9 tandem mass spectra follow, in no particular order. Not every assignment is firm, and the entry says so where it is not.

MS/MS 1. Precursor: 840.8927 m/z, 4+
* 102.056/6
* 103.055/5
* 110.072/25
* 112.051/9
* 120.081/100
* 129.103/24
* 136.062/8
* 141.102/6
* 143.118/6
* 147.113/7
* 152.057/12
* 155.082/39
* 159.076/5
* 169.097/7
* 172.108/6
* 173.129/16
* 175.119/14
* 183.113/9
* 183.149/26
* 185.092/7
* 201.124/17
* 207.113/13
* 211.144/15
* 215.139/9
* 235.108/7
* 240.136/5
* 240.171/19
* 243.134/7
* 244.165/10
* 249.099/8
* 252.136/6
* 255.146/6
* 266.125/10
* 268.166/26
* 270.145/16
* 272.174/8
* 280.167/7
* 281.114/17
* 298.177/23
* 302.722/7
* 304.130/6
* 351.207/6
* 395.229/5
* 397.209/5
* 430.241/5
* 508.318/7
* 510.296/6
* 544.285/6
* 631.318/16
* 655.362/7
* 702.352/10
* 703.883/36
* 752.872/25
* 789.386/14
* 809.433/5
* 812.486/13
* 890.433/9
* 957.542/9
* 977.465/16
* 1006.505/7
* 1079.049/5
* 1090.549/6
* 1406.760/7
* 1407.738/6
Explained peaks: 102.056 = immonium E, 110.072 = immonium H, 120.081 = immonium F, 172.108 = y3²⁺, 173.129 = a2, 175.119 = y1, 183.113 = b2-H2O, 201.124 = b2, 207.113 = y4-NH3²⁺, 255.146 = y2-NH3, 270.145 = b3-H2O, 272.174 = y2, 430.241 = y4, 544.285 = y5, 631.318 = y6, 702.352 = y7, 789.386 = y8, 890.433 = y9, 977.465 = y10, 1090.549 = y11
Putative IDs: {"LSSFSSLSTS(ph)PFEHVNHSMLLSTSASNSAPR via the M+2 peak": "doubtful", "LSSFSS(ph)LSTSPFEHVNHSMLLSTSASNSAPR via the M+2 peak": "doubtful", "LSSFSSLS(ph)TSPFEHVNHSMLLSTSASNSAPR via the M+2 peak": "doubtful", "LSSFS(ph)SLSTSPFEHVNHSMLLSTSASNSAPR via the M+2 peak": "doubtful"}

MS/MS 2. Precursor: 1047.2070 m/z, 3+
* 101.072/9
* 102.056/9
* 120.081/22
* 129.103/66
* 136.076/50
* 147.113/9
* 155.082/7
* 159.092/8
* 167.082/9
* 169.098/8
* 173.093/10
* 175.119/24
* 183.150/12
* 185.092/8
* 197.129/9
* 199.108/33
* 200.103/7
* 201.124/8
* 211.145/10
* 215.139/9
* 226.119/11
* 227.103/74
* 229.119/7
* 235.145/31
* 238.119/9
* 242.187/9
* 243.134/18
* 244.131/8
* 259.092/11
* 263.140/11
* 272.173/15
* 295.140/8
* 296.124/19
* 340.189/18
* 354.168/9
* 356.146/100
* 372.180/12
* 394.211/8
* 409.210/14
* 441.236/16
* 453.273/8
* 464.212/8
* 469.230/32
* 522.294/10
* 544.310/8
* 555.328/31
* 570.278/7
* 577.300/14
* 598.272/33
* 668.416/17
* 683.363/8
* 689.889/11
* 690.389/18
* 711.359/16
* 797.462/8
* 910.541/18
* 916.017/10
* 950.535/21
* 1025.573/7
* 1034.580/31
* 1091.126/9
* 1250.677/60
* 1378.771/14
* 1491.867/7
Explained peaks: 101.072 = immonium Q, 102.056 = immonium E, 136.076 = immonium Y, 175.119 = y1, 235.145 = a2, 263.140 = b2, 272.173 = y2, 340.189 = internal ELP, 354.168 = internal EEI-H2O, 356.146 = internal PEE, 372.180 = internal EEI, 453.273 = internal IELP, 469.230 = internal PEEI, 555.328 = y5, 598.272 = internal PEEIE, 668.416 = y6, 689.889 = y12²⁺, 690.389 = y12²⁺ iso1, 711.359 = internal PEEIEL, 797.462 = y7, 910.541 = y8, 916.017 = y16²⁺, 950.535 = y17-H3PO4²⁺, 1025.573 = y9, 1034.580 = y19-H3PO4²⁺, 1091.126 = y20-H3PO4²⁺, 1250.677 = y11, 1378.771 = y12, 1491.867 = y13
Putative IDs: {"VYPEEIELPAS(ph)PEIIKPQDIELPVSPR via the M+1 peak": "confident"}
Share of listed intensity explained: 56%; Backbone bonds with an ion: 12 of 26; Protein match: Involucrin repeat protein (NCU02793, V5IRA6); Residues: 9102-9128; Order not fixed by the main ion series: V1-Y2, P3-S11, P12-I14, P17-Q18, P23-S25

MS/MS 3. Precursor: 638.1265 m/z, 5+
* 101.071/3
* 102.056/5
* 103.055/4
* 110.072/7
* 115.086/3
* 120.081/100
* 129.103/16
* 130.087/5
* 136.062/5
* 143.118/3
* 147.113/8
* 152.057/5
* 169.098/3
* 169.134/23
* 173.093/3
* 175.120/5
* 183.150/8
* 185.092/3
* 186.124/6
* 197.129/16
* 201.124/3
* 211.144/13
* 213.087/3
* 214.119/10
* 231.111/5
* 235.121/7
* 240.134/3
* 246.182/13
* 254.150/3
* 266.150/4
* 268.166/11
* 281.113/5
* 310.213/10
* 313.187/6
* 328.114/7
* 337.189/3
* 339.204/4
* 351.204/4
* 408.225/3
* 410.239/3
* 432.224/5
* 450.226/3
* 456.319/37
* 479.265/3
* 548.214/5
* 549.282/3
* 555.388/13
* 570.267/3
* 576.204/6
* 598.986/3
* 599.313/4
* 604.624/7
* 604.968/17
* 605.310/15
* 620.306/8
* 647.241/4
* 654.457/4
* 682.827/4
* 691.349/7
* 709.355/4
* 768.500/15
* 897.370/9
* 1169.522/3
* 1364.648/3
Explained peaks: 102.056 = a1, 110.072 = immonium H, 120.081 = immonium F, 129.103 = y1-H2O, 130.087 = y1-NH3, 147.113 = y1, 169.098 = internal AP, 169.134 = internal PV-CO, 173.093 = internal AT, 183.150 = internal PI-CO, 185.092 = internal SP, 186.124 = internal VN-CO, 197.129 = internal PV, 201.124 = internal TV, 211.144 = internal PI, 213.087 = b2-H2O, 214.119 = internal VN, 235.121 = internal PH, 240.134 = internal AAP, 246.182 = y2, 268.166 = internal PVA, 310.213 = internal VPI, 313.187 = internal VNV, 328.114 = internal PDD, 339.204 = internal PVAA, 410.239 = internal NVVP, 456.319 = y4, 555.388 = y5, 570.267 = internal PHTFS, 576.204 = b5-H2O, 647.241 = b6-H2O, 654.457 = y6, 709.355 = b8-H3PO4, 768.500 = y7
Putative IDs: {"ETS(ph)PVAAAPVATVPHTFSPDDFVNVVPIVK via the M+2 peak": "leaning", "ET(ph)SPVAAAPVATVPHTFSPDDFVNVVPIVK via the M+2 peak": "doubtful"}
Protein match: Clustered mitochondria protein homolog (clu1, Q7RY84); Residues: 941-970

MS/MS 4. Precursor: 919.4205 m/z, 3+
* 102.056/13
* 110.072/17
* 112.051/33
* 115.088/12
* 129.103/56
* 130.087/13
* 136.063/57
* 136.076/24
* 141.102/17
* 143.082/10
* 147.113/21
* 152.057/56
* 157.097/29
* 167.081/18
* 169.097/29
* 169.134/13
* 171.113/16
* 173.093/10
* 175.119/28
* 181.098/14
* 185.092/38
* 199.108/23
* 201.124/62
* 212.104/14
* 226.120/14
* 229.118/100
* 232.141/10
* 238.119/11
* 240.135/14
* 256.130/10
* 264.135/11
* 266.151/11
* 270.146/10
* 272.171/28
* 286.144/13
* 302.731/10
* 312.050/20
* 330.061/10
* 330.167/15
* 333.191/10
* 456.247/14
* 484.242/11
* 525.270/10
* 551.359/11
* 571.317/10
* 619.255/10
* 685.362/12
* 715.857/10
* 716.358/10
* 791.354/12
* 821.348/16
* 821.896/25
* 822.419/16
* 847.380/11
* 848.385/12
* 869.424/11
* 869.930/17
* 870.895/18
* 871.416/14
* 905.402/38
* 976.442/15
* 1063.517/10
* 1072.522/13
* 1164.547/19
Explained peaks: 102.056 = immonium E, 129.103 = y1-H2O, 130.087 = y1-NH3, 136.076 = immonium Y, 147.113 = y1, 199.108 = y3²⁺, 201.124 = a2, 229.118 = b2, 238.119 = internal PAS-H2O, 256.130 = internal PAS, 330.167 = b3, 484.242 = y4, 791.354 = y7, 848.385 = y8, 905.402 = y9, 976.442 = y10, 1072.522 = y22-H3PO4²⁺
Putative IDs: {"VETPSPSISRTST(ph)PASTAGGGSYSSYK via the M+1 peak": "tentative", "VETPSPSISRTSTPAS(ph)TAGGGSYSSYK via the M+1 peak": "doubtful", "VETPSPSISRTS(ph)TPASTAGGGSYSSYK via the M+1 peak": "doubtful", "VETPSPS(ph)ISRTSTPASTAGGGSYSSYK via the M+1 peak": "doubtful"}

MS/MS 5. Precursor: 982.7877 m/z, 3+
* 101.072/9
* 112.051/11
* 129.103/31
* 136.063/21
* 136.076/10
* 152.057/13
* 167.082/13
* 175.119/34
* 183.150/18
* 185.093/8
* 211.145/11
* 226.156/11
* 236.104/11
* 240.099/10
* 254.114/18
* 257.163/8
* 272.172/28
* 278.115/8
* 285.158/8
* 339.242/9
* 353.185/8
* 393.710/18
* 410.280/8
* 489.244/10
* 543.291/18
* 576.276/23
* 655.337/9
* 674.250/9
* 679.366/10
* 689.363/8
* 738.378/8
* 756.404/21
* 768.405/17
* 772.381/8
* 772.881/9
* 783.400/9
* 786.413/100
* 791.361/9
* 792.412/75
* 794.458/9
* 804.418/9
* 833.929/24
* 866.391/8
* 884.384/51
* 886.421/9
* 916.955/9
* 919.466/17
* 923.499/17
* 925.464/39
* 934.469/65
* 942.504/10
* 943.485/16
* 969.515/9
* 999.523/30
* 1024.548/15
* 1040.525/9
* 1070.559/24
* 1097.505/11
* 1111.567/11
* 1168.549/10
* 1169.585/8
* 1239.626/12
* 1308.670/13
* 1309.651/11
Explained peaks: 101.072 = immonium Q, 167.082 = internal SP-H2O, 175.119 = y1, 183.150 = internal PL-CO, 185.093 = internal SP, 211.145 = internal PL, 226.156 = b2, 285.158 = internal VAGG, 339.242 = b3, 393.710 = y8-H3PO4²⁺, 410.280 = b4, 489.244 = y5-H3PO4, 576.276 = y6-H3PO4, 674.250 = y6, 689.363 = y7-H3PO4, 786.413 = y8-H3PO4, 794.458 = b7, 866.391 = y8-H2O, 884.384 = y8, 923.499 = b8, 942.504 = y10-H3PO4, 999.523 = y11-H3PO4, 1024.548 = b9, 1070.559 = y12-H3PO4, 1097.505 = y11, 1111.567 = b10, 1168.549 = y12, 1239.626 = b11, 1308.670 = b12-H2O, 1309.651 = b12-NH3
Putative IDs: {"KPLAQQQETSQSPSS(ph)VAGGVPLSGT(ph)SSR via the M+2 peak": "doubtful", "KPLAQQQETSQSPSS(ph)VAGGVPLSGTSS(ph)R via the M+2 peak": "doubtful", "KPLAQQQETSQS(ph)PSSVAGGVPLSGT(ph)SSR via the M+2 peak": "doubtful", "KPLAQQQETSQS(ph)PSSVAGGVPLSGTSS(ph)R via the M+2 peak": "doubtful"}

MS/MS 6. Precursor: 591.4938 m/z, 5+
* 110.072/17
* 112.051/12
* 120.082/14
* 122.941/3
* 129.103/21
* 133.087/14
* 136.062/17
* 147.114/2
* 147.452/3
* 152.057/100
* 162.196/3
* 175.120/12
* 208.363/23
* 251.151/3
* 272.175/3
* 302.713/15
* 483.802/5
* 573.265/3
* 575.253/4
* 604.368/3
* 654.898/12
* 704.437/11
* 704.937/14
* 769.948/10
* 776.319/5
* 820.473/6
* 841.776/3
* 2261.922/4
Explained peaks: 120.082 = immonium F, 175.120 = y1, 483.802 = y8²⁺, 575.253 = b5-H3PO4, 604.368 = y10²⁺, 654.898 = y11²⁺, 704.437 = y12²⁺, 704.937 = y12²⁺ iso1, 769.948 = y13²⁺, 776.319 = b7-H3PO4, 820.473 = y14²⁺
Putative IDs: {"KS(ph)FDDSNLGDGPTMVTQLKPNRKPAR via the M+1 peak": "tentative", "KSFDDS(ph)NLGDGPTMVTQLKPNRKPAR via the M+1 peak": "doubtful"}
Protein match: Protein transporter sec72 (NCU07658, Q7SAX4); Residues: 264-289

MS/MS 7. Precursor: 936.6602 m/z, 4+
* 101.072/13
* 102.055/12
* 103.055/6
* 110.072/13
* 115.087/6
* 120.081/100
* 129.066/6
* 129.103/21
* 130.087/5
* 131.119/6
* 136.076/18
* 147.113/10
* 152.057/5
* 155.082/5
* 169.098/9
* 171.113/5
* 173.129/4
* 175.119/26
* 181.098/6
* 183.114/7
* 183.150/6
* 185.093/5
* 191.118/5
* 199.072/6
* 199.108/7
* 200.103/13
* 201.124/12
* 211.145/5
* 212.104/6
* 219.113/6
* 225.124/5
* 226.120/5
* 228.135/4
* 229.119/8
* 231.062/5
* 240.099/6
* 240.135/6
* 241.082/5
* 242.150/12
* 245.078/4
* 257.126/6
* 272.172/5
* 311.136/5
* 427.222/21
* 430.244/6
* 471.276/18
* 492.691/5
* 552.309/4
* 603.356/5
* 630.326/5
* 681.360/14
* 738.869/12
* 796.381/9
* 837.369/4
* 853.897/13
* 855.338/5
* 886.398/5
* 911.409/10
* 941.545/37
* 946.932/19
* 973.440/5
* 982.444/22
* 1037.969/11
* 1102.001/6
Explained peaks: 101.072 = immonium Q, 102.055 = immonium E, 120.081 = immonium F, 136.076 = immonium Y, 175.119 = y1, 191.118 = internal FA-CO, 200.103 = internal AQ, 201.124 = internal EV-CO, 219.113 = internal FA, 228.135 = internal NL, 229.119 = internal EV, 231.062 = internal DD, 245.078 = internal DE, 257.126 = internal QQ, 552.309 = y9²⁺, 603.356 = y5, 681.360 = y11²⁺, 738.869 = y12²⁺, 796.381 = y13²⁺, 853.897 = y14²⁺, 855.338 = b7, 886.398 = b8-H3PO4, 911.409 = y15²⁺, 946.932 = y16²⁺, 973.440 = b9-H3PO4, 982.444 = y17²⁺, 1037.969 = y18-NH3²⁺, 1102.001 = y19-NH3²⁺
Putative IDs: {"YPS(ph)AENLESSFFAQQAADDDDEESEKRSEVIR via the M+1 peak": "tentative", "YPSAENLES(ph)SFFAQQAADDDDEESEKRSEVIR via the M+1 peak": "doubtful", "YPSAENLESS(ph)FFAQQAADDDDEESEKRSEVIR via the M+1 peak": "doubtful", "Y(ph)PSAENLESSFFAQQAADDDDEESEKRSEVIR via the M+1 peak": "doubtful"}
Protein match: Mannose-1-phosphate guanyltransferase (NCU05937, Q7S2E1); Residues: 230-261

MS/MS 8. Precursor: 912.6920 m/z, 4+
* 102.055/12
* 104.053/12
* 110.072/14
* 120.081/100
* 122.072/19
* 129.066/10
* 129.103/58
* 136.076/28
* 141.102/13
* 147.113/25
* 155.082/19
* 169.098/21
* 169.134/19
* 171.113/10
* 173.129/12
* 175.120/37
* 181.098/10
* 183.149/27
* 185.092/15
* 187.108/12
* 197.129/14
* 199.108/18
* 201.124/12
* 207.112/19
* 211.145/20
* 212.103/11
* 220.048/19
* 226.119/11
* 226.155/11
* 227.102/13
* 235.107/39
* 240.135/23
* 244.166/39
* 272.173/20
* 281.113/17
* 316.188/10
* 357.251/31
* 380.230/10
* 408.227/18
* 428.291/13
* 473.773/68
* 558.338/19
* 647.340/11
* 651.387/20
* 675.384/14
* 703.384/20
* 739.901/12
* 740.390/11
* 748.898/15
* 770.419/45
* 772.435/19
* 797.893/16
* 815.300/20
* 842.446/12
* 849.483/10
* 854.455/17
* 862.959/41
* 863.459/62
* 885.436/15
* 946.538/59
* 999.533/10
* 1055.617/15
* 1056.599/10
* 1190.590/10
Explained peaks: 102.055 = immonium E, 120.081 = immonium F, 129.066 = b2, 129.103 = y1-H2O, 136.076 = immonium Y, 147.113 = y1, 212.103 = internal GPG, 226.119 = internal GAP, 226.155 = y2-H2O, 244.166 = y2, 408.227 = internal PGPGV, 473.773 = y10²⁺, 651.387 = y7, 772.435 = b8, 849.483 = y9, 885.436 = y17-NH3²⁺, 946.538 = y10
Putative IDs: {"AGAPLYKAPT(ph)PN(deam)GENGKNQYTFDSVPPTPGPGVPK": "doubtful", "AGAPLYKAPT(ph)PNGEN(deam)GKNQYTFDSVPPTPGPGVPK": "doubtful"}

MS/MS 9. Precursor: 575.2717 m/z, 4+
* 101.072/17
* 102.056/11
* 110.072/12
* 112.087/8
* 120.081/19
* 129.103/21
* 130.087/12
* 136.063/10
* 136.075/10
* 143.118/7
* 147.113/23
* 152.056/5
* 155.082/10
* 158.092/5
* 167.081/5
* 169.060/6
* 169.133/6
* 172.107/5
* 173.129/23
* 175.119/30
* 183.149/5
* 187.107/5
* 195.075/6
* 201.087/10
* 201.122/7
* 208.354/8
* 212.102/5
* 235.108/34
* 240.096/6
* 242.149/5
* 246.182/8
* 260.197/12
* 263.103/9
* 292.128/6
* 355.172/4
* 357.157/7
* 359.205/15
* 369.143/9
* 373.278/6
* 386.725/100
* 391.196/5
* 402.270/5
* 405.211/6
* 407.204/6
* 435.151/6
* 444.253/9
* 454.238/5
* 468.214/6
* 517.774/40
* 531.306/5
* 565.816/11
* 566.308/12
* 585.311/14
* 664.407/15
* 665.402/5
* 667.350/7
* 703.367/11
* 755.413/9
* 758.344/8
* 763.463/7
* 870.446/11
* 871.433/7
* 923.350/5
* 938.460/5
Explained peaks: 101.072 = immonium Q, 102.056 = immonium E, 112.087 = immonium R-NH3, 129.103 = y1-H2O, 130.087 = y1-NH3, 147.113 = y1, 173.129 = y3²⁺, 246.182 = y2, 355.172 = b3-H3PO4, 402.270 = y4, 407.204 = y8-H2O²⁺, 454.238 = b4-H3PO4, 531.306 = y5, 703.367 = y7
Putative IDs: {"RES(ph)VDGGSKPGMALQGDEGVVK via the M+2 peak": "tentative", "RESVDGGS(ph)KPGMALQGDEGVVK via the M+2 peak": "doubtful"}
Protein match: Two-component system protein A (hcp-1, Q7RZ05); Residues: 806-827

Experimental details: The sample is from Neurospora crassa. The peptides result from digestion with trypsin. Measurements were performed with Q Exactive as the instrument.